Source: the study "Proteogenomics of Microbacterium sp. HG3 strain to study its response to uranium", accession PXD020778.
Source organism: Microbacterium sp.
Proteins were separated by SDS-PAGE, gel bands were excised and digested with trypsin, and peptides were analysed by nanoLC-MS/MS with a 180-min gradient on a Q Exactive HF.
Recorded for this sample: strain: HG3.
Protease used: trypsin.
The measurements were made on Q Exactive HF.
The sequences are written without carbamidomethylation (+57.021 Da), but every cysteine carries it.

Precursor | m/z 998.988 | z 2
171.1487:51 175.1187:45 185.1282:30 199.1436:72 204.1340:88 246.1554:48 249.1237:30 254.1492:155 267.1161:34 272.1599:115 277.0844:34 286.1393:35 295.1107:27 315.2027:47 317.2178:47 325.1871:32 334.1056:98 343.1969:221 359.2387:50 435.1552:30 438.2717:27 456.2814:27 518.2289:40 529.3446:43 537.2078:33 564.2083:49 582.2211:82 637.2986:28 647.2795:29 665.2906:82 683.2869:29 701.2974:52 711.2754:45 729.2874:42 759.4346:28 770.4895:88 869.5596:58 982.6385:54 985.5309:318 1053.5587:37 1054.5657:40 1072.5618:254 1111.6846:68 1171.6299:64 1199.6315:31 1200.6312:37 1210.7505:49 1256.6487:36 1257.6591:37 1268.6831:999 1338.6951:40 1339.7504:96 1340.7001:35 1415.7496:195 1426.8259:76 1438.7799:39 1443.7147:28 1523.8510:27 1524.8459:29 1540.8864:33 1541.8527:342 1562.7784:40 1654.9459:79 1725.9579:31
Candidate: FTGEM(ox)FPVSPETEAVIAR - near certain
Matched intensity: 52%
Measured neutral mass: 1995.961 Da
Stretches of unproven order: F1-T2, G3-E4, P10-E11, T12-E13, A14-V15
Peak assignments: 1268.6831 [y12] | 985.5309 [y9] | 1072.5618 [y10] | 1415.7496 [y13] | 334.1056 [GEM(ox) internal] | 582.2211 [b5] | 665.2906 [b6-CH4SO] | 1171.6299 [y11] | 701.2974 [a6] | 359.2387 [y3] | 564.2083 [b5-H2O] | 246.1554 [y2] | 711.2754 [b6-H2O] | 175.1187 [y1] | 529.3446 [y5] | 729.2874 [b6] | 1562.7784 [y14] | 277.0844 [EM(ox) internal] | 267.1161 [M(ox)F-CO internal] | 249.1237 [b2] | 435.1552 [TGEM(ox) internal] | 185.1282 [IA internal] | 759.4346 [y7] | 295.1107 [M(ox)F internal]
Likely interfering peptide: VVVNAGERVEVGEVIADGPATENGELALGK [z=3] - 199.1436 [b2] | 204.1340 [y2] | 317.2178 [y3] | 1199.6315 [y12] | 1256.6487 [y13] | 1338.6951 [b13]